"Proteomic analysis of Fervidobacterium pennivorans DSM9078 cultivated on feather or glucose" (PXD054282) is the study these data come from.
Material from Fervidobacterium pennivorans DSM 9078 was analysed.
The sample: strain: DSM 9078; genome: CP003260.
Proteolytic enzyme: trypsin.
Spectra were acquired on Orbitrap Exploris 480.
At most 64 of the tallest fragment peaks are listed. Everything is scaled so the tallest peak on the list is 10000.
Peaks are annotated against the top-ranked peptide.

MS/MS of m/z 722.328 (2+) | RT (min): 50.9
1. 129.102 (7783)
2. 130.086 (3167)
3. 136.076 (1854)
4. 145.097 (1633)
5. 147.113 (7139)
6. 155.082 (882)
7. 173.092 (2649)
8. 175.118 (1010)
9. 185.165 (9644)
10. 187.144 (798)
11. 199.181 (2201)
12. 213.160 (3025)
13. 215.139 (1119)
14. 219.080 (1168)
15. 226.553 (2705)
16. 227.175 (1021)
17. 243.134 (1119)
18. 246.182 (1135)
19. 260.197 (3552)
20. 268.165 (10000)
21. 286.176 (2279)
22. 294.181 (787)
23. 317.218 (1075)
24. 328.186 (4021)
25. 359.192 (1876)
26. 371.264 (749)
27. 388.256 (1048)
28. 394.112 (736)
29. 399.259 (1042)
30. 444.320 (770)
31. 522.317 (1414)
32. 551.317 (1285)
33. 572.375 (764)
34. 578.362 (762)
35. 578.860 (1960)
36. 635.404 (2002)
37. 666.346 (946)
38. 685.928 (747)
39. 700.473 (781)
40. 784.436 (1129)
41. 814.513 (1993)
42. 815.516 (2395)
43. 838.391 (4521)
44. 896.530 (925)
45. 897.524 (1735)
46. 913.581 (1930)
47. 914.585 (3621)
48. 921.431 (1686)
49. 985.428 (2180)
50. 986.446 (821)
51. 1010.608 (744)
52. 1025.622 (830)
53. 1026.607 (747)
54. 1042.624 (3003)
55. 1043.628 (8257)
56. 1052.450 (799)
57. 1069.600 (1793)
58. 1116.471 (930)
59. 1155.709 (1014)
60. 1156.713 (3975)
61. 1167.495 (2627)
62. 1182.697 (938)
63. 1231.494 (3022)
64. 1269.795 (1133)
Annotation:
y1 +K	147.113
y2 +V	246.182
y3 +A	317.218
y4 +A	388.256
y5 +Y	551.317
y6 +D	666.346
y8 +GD	838.391
y9 +M[Oxidation]	985.428
y10 +M	1116.471
y11 +D	1231.494
b2 +LV	213.160
b3 +D	328.186
y1-H2O	129.102
y1-NH3	130.086
y9-CH4SO	921.431
y11-CH4SO	1167.495
a2	185.165
internal DMM[Oxidation]	394.112
immonium Y	136.076
Likeliest peptide: LVDMM[Oxidation]GDDYAAVK
Certainty: 99%
Modifications: oxidation on M5
Chemical formula: C61H98N14O22S2
Explained intensity: 41%
Bond coverage: 10 of 12
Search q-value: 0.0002
Source protein: Flavin-dependent thymidylate synthase (thyX, H9UE68)
Position in protein: 31-43
Observed mass: 1442.641 Da